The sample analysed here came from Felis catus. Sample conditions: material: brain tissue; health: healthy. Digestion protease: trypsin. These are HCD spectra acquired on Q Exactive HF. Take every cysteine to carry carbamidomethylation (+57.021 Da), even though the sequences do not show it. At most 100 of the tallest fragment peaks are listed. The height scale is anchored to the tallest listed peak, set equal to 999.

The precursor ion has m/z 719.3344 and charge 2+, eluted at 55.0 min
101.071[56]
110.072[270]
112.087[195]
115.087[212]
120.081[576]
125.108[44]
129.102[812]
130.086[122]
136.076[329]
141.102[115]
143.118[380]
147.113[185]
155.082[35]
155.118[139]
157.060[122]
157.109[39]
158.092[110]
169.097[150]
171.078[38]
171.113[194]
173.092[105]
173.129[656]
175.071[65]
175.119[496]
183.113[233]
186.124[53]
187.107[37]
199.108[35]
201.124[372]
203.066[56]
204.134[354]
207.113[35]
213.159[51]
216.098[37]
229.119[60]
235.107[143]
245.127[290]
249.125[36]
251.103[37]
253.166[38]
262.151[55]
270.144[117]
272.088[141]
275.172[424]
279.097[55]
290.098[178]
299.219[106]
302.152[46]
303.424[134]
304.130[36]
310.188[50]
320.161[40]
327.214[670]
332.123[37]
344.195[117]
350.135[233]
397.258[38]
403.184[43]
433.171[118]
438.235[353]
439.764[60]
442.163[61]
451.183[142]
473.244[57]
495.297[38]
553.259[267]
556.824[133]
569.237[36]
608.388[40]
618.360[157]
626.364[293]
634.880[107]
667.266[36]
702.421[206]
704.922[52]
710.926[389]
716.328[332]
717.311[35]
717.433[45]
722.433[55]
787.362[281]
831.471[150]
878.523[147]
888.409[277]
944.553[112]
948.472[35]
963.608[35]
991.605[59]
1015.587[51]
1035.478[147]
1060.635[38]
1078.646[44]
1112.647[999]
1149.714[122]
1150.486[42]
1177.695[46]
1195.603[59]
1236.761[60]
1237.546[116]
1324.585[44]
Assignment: LSSDFTAYDYAGK [0.99]
PTMs: none
Formula: C65H92N14O23
Calculated mass: 1436.6460 Da
Precursor mass error: +5.7 ppm
Bond coverage: 11 of 12
Residues the ladder does not order: S3-D4
Annotated peaks: {"imm(F)": 120.08, "y1-H2O": 129.10, "y1-NH3": 130.09, "imm(Y)": 136.08, "y1": 147.11, "a2": 173.13, "b2-H2O": 183.11, "y2-H2O": 186.12, "y2-NH3": 187.11, "b2": 201.12, "y2": 204.13, "b3-H2O": 270.14, "internal SSD-H2O": 272.09, "y3": 275.17, "internal SSD": 290.10, "internal FTA-H2O": 302.15, "internal FTA": 320.16, "internal SDF-H2O": 332.12, "internal SDF": 350.14, "b4": 403.18, "y4": 438.24, "internal YDY": 442.16, "internal SDFT": 451.18, "y5": 553.26, "y6": 716.33, "y7": 787.36, "y8": 888.41, "y9": 1035.48, "y11": 1237.55, "y12": 1324.59}